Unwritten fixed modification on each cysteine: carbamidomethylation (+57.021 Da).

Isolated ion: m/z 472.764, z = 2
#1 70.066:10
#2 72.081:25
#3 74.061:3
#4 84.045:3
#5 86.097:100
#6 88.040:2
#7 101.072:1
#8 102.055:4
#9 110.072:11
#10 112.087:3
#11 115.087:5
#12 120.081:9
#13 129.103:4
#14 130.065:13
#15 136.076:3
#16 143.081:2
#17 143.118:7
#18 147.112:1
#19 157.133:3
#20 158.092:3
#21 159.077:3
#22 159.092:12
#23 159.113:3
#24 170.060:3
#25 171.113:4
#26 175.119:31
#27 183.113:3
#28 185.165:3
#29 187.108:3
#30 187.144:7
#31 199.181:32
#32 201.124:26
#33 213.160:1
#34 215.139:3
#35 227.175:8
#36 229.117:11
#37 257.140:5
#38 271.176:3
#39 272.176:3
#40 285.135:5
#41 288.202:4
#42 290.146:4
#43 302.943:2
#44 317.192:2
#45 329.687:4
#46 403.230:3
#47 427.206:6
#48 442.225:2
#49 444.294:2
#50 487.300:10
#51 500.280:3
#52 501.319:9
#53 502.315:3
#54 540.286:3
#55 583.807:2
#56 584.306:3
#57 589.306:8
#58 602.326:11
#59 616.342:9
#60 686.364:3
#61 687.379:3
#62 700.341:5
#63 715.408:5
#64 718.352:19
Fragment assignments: 175.12 -> y1 +R | 290.15 -> y2 +D | 403.23 -> y3 +L | 589.31 -> y4 +W | 718.35 -> y5 +E | 227.18 -> b2 +LI | 158.09 -> y1-NH3 | 700.34 -> y5-H2O | 199.18 -> a2 | 201.12 -> internal-LD-CO | 229.12 -> internal-LD | 84.05 -> immonium E-H2O | 86.10 -> immonium L/I | 88.04 -> immonium D | 102.06 -> immonium E | 112.09 -> immonium R-NH3 | 159.09 -> immonium W
Sequences that fit: {"LIEWLDR": "98%"}
Formula: C44H69N11O12; Monoisotopic mass: 943.5127 Da; Species: Frankia alni; Observed mass: 943.513 Da; Residues whose order the peaks leave open: none

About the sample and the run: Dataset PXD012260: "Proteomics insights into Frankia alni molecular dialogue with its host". The biological material was derived from Frankia alni ACN14a. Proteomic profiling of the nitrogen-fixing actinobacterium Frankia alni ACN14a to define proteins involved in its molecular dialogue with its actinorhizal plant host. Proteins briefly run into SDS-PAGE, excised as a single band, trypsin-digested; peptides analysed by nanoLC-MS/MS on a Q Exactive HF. Conditions of this sample: strain: ACN14a. Cleaved with trypsin.